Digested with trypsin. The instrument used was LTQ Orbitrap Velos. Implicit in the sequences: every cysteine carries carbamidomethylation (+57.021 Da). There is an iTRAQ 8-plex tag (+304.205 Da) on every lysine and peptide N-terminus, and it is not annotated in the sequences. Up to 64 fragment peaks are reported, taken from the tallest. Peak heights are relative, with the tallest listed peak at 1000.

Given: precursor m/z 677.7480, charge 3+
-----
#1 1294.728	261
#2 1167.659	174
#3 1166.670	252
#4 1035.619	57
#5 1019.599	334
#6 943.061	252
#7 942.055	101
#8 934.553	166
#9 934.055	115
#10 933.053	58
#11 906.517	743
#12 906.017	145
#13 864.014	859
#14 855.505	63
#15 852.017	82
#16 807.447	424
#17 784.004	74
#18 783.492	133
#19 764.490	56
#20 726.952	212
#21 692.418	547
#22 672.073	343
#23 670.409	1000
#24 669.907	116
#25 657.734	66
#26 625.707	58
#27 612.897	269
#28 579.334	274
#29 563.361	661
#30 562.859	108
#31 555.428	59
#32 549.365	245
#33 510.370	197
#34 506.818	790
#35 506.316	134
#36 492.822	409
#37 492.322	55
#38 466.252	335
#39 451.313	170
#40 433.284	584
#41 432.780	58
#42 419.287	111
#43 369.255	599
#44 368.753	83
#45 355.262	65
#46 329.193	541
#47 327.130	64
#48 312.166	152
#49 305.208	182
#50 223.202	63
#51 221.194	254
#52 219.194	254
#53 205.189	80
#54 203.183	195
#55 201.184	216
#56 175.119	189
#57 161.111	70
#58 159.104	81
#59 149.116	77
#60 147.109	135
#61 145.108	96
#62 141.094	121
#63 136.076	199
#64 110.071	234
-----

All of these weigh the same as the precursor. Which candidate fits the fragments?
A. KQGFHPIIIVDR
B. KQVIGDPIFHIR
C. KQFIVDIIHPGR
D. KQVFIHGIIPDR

Which one? C, KQFIVDIIHPGR. Matched fragment ions of the b and y series: 5 for A, 5 for B, 19 for C and 7 for D.

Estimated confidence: confident, 99%
Annotated peaks: 110.071 (imm(H)); 175.119 (y1); 312.166 (y3-NH3); 329.193 (y3); 369.255 (b1++); 433.284 (b2++); 466.252 (y4); 506.818 (b3++); 563.361 (b4++); 579.334 (y5); 612.897 (b5++); 670.409 (b6++); 672.073 (precursor-NH3+++); 692.418 (y6); 726.952 (b7++); 783.492 (b8++); 807.447 (y7); 852.017 (b9++); 906.517 (y8); 1019.599 (y9); 1166.670 (y10); 1294.728 (y11)